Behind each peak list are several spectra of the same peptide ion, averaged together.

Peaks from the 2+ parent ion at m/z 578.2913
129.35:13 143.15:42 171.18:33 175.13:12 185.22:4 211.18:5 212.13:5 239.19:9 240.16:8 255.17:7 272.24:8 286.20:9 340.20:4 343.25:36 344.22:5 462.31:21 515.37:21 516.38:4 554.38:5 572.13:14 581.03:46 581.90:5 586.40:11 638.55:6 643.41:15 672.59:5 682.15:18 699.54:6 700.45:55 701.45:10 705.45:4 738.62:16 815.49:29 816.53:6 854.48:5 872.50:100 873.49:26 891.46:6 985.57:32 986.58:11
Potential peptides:
#1 AVIGDGGAGDAPR: firm, 99%
Mods: none
Chemical formula: C47H78N16O18
Backbone bonds with an ion: 10 of 12
Order not shown by the fragments: A1-V2, G9-D10
Matched peaks: {"y1": 175.13, "y2": 272.24, "y3": 343.25, "y5": 515.37, "y6": 586.40, "y7": 643.41, "y8": 700.45, "y9": 815.49, "y10": 872.50, "y11": 985.57, "b2": 171.18, "y2-NH3": 255.17, "y10-H2O": 854.48, "a2": 143.15, "y5 isotope": 516.38, "y8 isotope": 701.45, "y9 isotope": 816.53, "y10 isotope": 873.49, "y11 isotope": 986.58}

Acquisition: The sample is from Zea mays. These are HCD spectra. Low-resolution MS/MS; allow 0.5 m/z on fragment masses.